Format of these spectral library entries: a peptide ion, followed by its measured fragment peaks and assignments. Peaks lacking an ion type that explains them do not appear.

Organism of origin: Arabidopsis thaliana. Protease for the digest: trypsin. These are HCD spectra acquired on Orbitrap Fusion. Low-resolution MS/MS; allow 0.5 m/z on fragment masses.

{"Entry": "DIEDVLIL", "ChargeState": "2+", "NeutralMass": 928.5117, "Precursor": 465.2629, "x": [201.1, 227.2, 229.2, 245.1, 358.1, 455.2, 457.3, 473.2, 474.1, 572.3, 573.3], "i": [96.8, 12.6, 43.8, 48.1, 27.7, 31.8, 12.0, 100.0, 33.0, 48.7, 16.8], "ion": ["a(2)", "y(2)-H2O", "b(2)", "y(2)", "b(3) or y(3)", "b(4)-H2O", "y(4)", "b(4)", "b(4)+i", "y(5)", "y(5)+i"]}
Confidence: probable

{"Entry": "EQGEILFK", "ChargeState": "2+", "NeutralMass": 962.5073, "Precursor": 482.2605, "x": [240.1, 276.2, 294.2, 297.1, 407.4, 408.2, 426.1, 520.4, 649.4, 688.5, 706.4, 707.6, 817.5, 818.4], "i": [54.5, 13.9, 84.8, 17.2, 43.6, 13.3, 22.3, 31.6, 6.4, 5.0, 100.0, 45.4, 19.8, 7.6], "ion": ["b(2)-H2O", "y(2)-H2O", "y(2)", "b(3)-H2O", "y(3)", "y(3)+i", "b(4)-H2O", "y(4)", "y(5)", "y(6)-H2O", "y(6)", "y(6)+i", "b(7)", "b(7)+i"]}
Confidence: secure

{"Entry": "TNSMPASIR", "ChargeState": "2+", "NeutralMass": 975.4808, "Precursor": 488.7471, "x": [216.0, 270.2, 272.2, 285.2, 288.1, 303.2, 358.2, 375.4, 416.2, 446.2, 526.4, 531.2, 543.3, 674.4, 743.4, 761.4, 762.3], "i": [21.0, 2.3, 12.0, 31.7, 3.0, 23.9, 6.4, 3.8, 3.8, 4.0, 4.2, 3.3, 100.0, 11.0, 2.9, 62.5, 12.2], "ion": ["b(2)", "y(2)-H2O", "y(5)(2+)", "b(3)-H2O", "y(2)", "b(3)", "y(3)-NH3", "y(3)", "b(4)-H2O", "y(4)", "y(5)-NH3", "b(5)", "y(5)", "y(6)", "y(7)-H2O", "y(7)", "y(7)+i"]}
Confidence: secure